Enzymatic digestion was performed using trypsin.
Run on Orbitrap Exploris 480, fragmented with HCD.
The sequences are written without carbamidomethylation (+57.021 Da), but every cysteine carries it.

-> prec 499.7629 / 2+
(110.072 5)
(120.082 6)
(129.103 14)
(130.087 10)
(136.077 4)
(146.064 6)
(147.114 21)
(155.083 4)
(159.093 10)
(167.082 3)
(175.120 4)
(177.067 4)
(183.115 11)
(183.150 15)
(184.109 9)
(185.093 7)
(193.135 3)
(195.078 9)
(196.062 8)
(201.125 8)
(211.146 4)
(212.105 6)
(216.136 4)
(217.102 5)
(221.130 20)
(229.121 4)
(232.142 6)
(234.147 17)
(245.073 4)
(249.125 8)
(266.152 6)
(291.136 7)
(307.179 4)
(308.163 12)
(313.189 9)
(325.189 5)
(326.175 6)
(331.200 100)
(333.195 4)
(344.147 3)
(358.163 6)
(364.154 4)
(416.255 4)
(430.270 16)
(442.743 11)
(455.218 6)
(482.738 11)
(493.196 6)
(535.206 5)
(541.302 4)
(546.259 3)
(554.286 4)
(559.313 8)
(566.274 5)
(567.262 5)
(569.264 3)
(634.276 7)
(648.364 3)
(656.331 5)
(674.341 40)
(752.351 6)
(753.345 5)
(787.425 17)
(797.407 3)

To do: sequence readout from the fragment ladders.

Converting the precursor at m/z 499.7629 (2+) to neutral mass gives 997.511 Da.

The y series is read from the C-terminus and starts from water plus a proton (19.018):
y1 147.114: +128.096 = K
y2 234.147: +87.033 = S
y3 331.200: +97.053 = P
y4 430.270: +99.070 = V
y5 559.313: +129.043 = E
y6 674.341: +115.028 = D
y7 787.425: +113.084 = L/I
Subtract the last y ion from the whole peptide (MH+): 211.09 = possibly N + P (order not shown)

b ions, from the N-terminus, starting at a proton (1.007):
b2 212.105: +211.098 = possibly N + P (order not shown)
b3 325.189: +113.084 = L/I
b5 569.264: +244.075 = possibly D + E, or M(+15.99) + P (order not shown)

Putting the steps together: [gap 211.098]LDEVPSK. This is not a full sequence. Leu and Ile weigh the same, so both are written L.

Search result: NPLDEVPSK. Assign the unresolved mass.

The gap of 211.098 is NP, calculated 211.096.
Its calculated mass is 997.508 Da, and the precursor gives 997.511.

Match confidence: 0.99
Fragment annotation: 147.114 -> y1, 234.147 -> y2, 331.200 -> y3, 430.270 -> y4, 559.313 -> y5, 674.341 -> y6, 787.425 -> y7, 442.743 -> y8++, 212.105 -> b2, 325.189 -> b3, 569.264 -> b5, 129.103 -> y1-H2O, 130.087 -> y1-NH3, 216.136 -> y2-H2O, 313.189 -> y3-H2O, 541.302 -> y5-H2O, 656.331 -> y6-H2O, 195.078 -> b2-NH3, 307.179 -> b3-H2O, 308.163 -> b3-NH3, 184.109 -> a2, 167.082 -> internal-PS-H2O, 183.150 -> internal-PL-CO, 185.093 -> internal-PS, 201.125 -> internal-LD-CO, 211.146 -> internal-PL, 229.121 -> internal-LD, 326.175 -> internal-PLD, 344.147 -> internal-DEV, 358.163 -> internal-LDE, 455.218 -> internal-PLDE, 554.286 -> internal-PLDEV